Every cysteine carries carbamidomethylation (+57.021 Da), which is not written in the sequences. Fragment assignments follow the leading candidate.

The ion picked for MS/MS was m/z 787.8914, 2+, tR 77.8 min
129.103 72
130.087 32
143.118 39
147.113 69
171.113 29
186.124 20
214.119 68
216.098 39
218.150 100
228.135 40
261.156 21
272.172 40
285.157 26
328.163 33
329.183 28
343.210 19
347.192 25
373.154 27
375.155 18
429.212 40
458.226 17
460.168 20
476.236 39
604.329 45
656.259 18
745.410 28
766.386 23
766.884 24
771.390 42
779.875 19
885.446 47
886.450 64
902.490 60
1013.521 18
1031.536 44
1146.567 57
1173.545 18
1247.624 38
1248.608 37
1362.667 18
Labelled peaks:
y1: 147.11
y2: 218.15
y3: 347.19
y4: 476.24
y5: 604.33
y8: 902.49
y9: 1031.54
y10: 1146.57
y11: 1247.62
b2: 214.12
b3: 328.16
b4: 429.21
y1-H2O: 129.10
y1-NH3: 130.09
y3-H2O: 329.18
y4-H2O: 458.23
y7-H2O: 771.39
y9-H2O: 1013.52
b6-NH3: 656.26
a2: 186.12
LG-CO internal: 143.12
LG internal: 171.11
NT internal: 216.10
LN internal: 228.14
NTDE internal: 460.17
Proposed peptide: [+43.0058]-GLNTDELGQKEEAK [almost certain, 99%]
PTMs: carbamylation on the N-terminus; Formula: C64H107N19O27; Precursor error: +6.3 ppm; Matched intensity: 71%; Residues the ladder does not order: G1-L2, L7-Q9

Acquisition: The sample is from Homo sapiens. Experimental condition: strain: HEK293T; material: cells; method: Q Exactive, data-dependent MS/MS. Protease used: trypsin. Fragment ions were generated by HCD.